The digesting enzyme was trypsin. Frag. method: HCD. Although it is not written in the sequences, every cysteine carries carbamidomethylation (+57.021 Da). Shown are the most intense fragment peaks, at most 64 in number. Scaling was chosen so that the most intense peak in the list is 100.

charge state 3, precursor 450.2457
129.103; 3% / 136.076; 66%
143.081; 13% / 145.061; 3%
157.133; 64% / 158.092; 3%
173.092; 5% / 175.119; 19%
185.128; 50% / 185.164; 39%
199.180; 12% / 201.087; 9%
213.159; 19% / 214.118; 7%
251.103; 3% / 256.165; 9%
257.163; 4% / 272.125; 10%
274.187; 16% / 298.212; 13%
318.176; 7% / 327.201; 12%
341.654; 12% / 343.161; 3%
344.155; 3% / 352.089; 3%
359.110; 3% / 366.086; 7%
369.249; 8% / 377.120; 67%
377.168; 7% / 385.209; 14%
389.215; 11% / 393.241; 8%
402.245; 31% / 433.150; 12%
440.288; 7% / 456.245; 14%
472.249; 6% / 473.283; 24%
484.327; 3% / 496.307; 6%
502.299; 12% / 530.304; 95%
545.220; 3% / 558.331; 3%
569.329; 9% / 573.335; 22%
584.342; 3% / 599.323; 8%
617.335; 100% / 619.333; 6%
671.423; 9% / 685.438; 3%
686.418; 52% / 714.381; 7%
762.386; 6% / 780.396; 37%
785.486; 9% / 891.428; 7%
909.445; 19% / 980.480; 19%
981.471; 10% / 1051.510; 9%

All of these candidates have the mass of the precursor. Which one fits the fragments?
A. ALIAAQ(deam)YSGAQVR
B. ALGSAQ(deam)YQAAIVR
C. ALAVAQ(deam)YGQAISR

Selected: A, ALIAAQ(deam)YSGAQVR. Matched ions (b and y): 15 for A, 4 for B and 3 for C.

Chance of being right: 99%
Ions assigned: 175.119 is y1; 274.187 is y2; 402.245 is y3; 473.283 is y4; 530.304 is y5; 617.335 is y6; 780.396 is y7; 909.445 is y8; 980.480 is y9; 1051.510 is y10; 185.128 is b2; 298.212 is b3; 369.249 is b4; 440.288 is b5; 569.329 is b6; 158.092 is y1-NH3; 257.163 is y2-NH3; 599.323 is y6-H2O; 762.386 is y7-H2O; 891.428 is y8-H2O; 714.381 is b7-H2O; 157.133 is a2; 143.081 is internal AA; 145.061 is internal SG; 173.092 is internal AQ(deam)-CO; 201.087 is internal AQ(deam); 251.103 is internal YS; 256.165 is internal IAA; 272.125 is internal AAQ(deam); 344.155 is internal SGAQ; 385.209 is internal IAAQ(deam); 136.076 is imm. Y